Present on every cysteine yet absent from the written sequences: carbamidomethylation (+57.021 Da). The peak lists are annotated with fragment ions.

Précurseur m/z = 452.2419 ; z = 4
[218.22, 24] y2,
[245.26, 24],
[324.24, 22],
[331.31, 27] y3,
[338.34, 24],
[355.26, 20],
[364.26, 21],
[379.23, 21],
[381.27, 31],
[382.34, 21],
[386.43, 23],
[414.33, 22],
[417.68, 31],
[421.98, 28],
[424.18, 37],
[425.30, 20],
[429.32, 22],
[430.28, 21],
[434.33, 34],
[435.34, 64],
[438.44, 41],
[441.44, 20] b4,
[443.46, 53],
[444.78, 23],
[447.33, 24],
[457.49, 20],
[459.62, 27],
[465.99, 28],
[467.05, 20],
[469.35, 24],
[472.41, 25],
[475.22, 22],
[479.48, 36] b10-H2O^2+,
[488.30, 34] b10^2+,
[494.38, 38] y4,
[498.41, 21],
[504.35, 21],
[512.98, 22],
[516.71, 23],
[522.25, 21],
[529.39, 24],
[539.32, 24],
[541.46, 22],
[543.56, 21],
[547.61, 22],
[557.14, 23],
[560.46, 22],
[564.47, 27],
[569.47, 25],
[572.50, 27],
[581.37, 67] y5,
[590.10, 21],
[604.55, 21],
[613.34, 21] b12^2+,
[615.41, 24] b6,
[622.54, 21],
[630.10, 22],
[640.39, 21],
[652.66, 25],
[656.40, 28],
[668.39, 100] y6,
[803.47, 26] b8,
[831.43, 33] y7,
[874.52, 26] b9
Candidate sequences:
1. KKALSSMGATYSSYLAK | 99%
Modified residues: none
Theoretical neutral mass: 1804.9393 Da
Precursor error: -0.5 ppm
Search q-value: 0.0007
Organism: Pogona vitticeps
Residues the ladder does not order: K1-L4, M7-G8, A16-K17

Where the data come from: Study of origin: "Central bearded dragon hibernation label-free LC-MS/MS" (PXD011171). Taxon: Pogona vitticeps. The protease used was trypsin. The mass spectrometer was Orbitrap Fusion Lumos. Expect fragment mass errors of up to 0.5 m/z.